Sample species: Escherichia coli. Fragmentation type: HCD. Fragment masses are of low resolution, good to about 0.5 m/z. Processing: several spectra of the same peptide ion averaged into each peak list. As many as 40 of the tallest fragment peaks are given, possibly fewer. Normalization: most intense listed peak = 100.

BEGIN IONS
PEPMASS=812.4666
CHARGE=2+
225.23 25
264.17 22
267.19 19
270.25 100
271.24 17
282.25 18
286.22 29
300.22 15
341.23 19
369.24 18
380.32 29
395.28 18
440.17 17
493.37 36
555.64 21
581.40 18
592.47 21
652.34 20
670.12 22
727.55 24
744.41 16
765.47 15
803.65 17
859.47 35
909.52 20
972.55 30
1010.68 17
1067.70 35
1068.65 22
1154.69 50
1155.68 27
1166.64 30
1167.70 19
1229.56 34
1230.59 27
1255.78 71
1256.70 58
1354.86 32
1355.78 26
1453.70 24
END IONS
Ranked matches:
1. AVVVTSGTTSEVLL(+6)NK: very high, 99%
Mods: a heavy SILAC label on L14
Chemical formula: C64[13C]6H124N18O25
Calculated mass: 1622.9186 Da
Explained intensity: 56%
Cleavages seen: 10 of 15
Species: Escherichia coli
Peak annotations: y3 = 380.32, y4 = 493.37, y5 = 592.47, y8 = 909.52, y9 = 1010.68, y10 = 1067.70, y11 = 1154.69, y12 = 1255.78, y13 = 1354.86, y14++ = 727.55, b3 = 270.25, b4 = 369.24, a4 = 341.23, prec-H2O++ = 803.65, y10 isotope = 1068.65, y11 isotope = 1155.68, y12 isotope = 1256.70, y13 isotope = 1355.78